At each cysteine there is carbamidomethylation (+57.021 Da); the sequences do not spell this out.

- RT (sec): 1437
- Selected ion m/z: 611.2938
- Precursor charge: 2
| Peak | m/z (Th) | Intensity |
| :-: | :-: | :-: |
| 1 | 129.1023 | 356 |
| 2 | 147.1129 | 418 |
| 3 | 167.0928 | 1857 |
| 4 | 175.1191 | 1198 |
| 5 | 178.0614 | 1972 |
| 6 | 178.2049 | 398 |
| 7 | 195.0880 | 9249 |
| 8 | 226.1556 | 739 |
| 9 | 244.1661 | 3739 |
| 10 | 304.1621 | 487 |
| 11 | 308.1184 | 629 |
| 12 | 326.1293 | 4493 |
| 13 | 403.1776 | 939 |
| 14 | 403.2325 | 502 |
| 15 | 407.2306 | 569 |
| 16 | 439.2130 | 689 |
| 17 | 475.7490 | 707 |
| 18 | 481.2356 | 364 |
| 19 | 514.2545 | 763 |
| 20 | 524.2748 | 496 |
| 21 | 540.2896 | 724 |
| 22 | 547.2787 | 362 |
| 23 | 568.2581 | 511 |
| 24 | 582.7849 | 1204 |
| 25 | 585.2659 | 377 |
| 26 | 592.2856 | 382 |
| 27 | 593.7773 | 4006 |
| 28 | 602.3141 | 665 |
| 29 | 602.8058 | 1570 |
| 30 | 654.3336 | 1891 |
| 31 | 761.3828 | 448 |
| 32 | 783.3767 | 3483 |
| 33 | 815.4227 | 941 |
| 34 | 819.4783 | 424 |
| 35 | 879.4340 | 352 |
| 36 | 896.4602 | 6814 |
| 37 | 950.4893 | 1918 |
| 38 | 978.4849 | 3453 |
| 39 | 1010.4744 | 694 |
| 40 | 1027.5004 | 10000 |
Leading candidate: GHMLENHVER
Conf.: almost certain
Modifications: none
Chemical formula: C50H80N18O16S
Calculated mass: 1220.5720 Da
Precursor mass error: +0.8 ppm
Order not fixed by the main ion series: none
Labelled peaks: [(167.0928, "a2"), (175.1191, "y1"), (195.0880, "b2"), (304.1621, "y2"), (308.1184, "b3-H2O"), (326.1293, "b3"), (403.2325, "y3"), (439.2130, "b4"), (514.2545, "y8 2+"), (540.2896, "y4"), (568.2581, "b5"), (582.7849, "y9 2+"), (654.3336, "y5"), (783.3767, "y6"), (879.4340, "y7-NH3"), (896.4602, "y7"), (1010.4744, "y8-NH3"), (1027.5004, "y8")]
Further peaks fit a co-eluting peptide: RMDKVGQYPK [z=2] - y1 147.1129, y2 244.1661, b3 403.1776, y3 407.2306, b7 815.4227, y7 819.4783, b8 978.4849

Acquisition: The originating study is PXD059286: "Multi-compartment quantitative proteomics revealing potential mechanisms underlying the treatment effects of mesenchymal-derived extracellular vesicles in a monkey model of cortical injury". The sample analysed here came from Macaca mulatta. Conditions of this sample: material: depleted plasma; health: cortical injury of primary motor cortex; time: 14 days after injury (before second infusion). Peptides were generated by digestion with trypsin. Mass spectrometer Orbitrap Fusion Lumos, fragmentation HCD.